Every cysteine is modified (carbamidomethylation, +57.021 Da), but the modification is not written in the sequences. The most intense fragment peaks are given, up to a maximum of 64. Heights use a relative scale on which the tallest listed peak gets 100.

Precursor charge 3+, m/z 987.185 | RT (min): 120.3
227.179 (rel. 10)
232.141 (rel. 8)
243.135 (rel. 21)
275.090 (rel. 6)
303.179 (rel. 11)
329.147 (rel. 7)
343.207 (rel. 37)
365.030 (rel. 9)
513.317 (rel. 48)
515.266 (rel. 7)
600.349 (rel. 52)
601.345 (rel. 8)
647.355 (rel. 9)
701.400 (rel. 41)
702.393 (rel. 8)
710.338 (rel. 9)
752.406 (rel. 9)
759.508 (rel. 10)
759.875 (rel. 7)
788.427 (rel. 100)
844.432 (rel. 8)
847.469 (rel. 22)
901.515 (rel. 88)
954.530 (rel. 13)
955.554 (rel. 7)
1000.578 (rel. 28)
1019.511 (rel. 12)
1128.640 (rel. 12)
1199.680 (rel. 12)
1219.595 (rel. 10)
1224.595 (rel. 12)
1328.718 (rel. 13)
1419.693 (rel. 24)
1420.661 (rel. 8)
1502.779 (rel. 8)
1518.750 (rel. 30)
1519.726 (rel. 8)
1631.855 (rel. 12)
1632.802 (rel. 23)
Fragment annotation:
y8: 788.43
y9: 901.52
y6: 600.35
y5: 513.32
y7: 701.40
a3: 343.21
b14: 1518.75
y10: 1000.58
b13: 1419.69
b7: 847.47
internal-IE: 243.14
y13: 1328.72
y11: 1128.64
b15: 1631.86
y12: 1199.68
b9: 1019.51
y3: 303.18
b11: 1219.60
b5: 647.36
b13^2: 710.34
y2: 232.14
internal-EAQ: 329.15
b14^2: 759.88
Matches: {"VRDIYSIGDAEAEVIEAQVLSTSPIAGR": "99%"}
Mods: none
Molecular formula: C128H211N35O45
Calculated monoisotopic mass: 2958.5298 Da
Backbone bonds with an ion: 17 of 27
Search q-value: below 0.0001
From protein: Trk system potassium uptake protein TrkA (Pden_4126, A1B9J6)
Position in protein: 371-398
Protein's organism: Paracoccus denitrificans
Observed mass: 2958.533 Da

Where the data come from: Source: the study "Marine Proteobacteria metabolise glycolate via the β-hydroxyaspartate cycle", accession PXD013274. The sample material stems from Paracoccus denitrificans PD1222. Experimental condition: strain: PD1222; material: cells; time: mid-exponential phase; extract: SDS lysate, tryptic peptides (SP3). Cleavage enzyme: trypsin. Measured on Q Exactive.